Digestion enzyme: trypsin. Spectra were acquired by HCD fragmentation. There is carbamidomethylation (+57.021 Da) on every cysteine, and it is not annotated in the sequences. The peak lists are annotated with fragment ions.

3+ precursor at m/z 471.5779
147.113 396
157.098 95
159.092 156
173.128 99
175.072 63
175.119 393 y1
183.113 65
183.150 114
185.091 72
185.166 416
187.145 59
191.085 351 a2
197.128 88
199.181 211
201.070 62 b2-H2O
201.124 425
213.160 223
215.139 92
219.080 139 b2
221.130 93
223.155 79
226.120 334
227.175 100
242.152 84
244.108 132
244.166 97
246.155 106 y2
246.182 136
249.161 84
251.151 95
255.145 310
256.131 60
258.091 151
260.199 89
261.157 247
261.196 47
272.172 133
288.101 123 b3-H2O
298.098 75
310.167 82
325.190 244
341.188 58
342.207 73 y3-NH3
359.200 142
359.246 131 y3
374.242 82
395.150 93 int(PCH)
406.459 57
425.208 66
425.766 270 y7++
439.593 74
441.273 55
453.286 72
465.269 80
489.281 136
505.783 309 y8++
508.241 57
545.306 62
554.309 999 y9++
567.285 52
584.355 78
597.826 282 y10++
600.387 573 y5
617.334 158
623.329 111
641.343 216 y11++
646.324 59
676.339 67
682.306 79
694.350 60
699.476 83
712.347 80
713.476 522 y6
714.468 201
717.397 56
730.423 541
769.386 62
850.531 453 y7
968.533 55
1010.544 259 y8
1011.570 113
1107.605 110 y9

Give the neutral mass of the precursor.
1411.712 Da, the result of (m/z minus 1.00728) times 3.

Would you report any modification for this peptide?
No.

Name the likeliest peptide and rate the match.
MSSPCHIQIIAR - almost certain

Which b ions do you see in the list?
b2.

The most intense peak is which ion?
m/z 554.309 corresponds to y9++, i.e. the last 9 residues (PCHIQIIAR), charge 2+.

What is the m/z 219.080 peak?
The peak at m/z 219.080 belongs to b2, i.e. the first 2 residues (MS), charge 1+.

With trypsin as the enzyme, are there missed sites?
There are none.